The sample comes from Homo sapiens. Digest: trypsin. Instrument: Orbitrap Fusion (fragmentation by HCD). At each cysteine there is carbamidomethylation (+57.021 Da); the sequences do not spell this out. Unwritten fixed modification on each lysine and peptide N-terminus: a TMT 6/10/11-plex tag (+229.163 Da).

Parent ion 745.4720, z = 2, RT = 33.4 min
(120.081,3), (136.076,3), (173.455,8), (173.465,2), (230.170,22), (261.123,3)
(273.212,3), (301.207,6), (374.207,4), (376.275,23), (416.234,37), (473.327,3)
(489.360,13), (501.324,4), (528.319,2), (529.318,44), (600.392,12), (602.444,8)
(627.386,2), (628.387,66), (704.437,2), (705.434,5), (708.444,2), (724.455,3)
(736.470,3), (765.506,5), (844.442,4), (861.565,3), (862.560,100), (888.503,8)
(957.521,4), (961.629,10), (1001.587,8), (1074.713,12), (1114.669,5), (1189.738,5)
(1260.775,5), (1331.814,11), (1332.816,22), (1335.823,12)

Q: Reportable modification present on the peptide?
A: No, none to report.

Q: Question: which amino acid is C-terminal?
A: K = lysine.

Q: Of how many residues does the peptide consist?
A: Residues: 9.

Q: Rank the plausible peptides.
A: ADLVPYLLK
How sure: secure

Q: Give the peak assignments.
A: 136.076 [imm Y] | 230.170 [whole tag] | 261.123 [int(PY)] | 273.212 [a(1)] | 301.207 [b(1)] | 374.207 [int(PYL)] | 376.275 [y(1)] | 416.234 [b(2)] | 489.360 [y(2)] | 501.324 [a(3)] | 529.318 [b(3)] | 600.392 [a(4)] | 602.444 [y(3)] | 628.387 [b(4)] | 736.470 [precursor-H2O++] | 765.506 [y(4)] | 862.560 [y(5)] | 888.503 [b(6)] | 961.629 [y(6)] | 1001.587 [b(7)] | 1074.713 [y(7)] | 1114.669 [b(8)] | 1189.738 [y(8)]

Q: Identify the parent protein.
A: DnaJ homolog subfamily C member 13 (DNAJC13, O75165), residues 2131 to 2139.

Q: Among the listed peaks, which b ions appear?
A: b1, b2, b3, b4, b6, b7 and b8.

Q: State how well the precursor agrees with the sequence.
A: Computed m/z 745.4733, giving -1.8 ppm error.

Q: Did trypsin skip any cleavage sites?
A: Missed cleavages: none.